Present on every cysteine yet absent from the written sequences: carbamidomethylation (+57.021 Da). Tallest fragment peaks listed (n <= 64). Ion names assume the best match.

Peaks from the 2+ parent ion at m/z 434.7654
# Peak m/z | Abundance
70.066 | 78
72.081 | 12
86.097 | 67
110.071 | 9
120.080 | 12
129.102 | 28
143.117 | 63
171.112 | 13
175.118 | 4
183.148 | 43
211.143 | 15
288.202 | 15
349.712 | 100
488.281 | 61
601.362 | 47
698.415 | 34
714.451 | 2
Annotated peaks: 175.118 y1 +R | 288.202 y2 +L | 488.281 y4 +AE | 601.362 y5 +L | 698.415 y6 +P | 349.712 y6²⁺ | 171.112 b2 +GL | 143.117 a2 | 183.148 internal LP-CO | 211.143 internal LP | 70.066 immonium P | 86.097 immonium L/I
Candidate: GLPLAELR - confident
Mods: none | Elemental formula: C39H69N11O11 | Monoisotopic mass: 867.5178 Da | Precursor error: -1.8 ppm | Share of listed intensity explained: 90% | Protein: Ribosomal RNA small subunit methyltransferase I (rsmI, Q88N86) | Residues: 211-218 | Stretches of unproven order: G1-L2, A5-E6

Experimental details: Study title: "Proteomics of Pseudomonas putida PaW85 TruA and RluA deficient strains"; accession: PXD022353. The sample derives from Pseudomonas putida KT2440. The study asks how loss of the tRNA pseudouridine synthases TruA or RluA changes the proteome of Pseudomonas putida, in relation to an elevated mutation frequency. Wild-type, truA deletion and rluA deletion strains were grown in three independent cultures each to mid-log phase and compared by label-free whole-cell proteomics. The protease used was trypsin. Recorded on LTQ Orbitrap XL.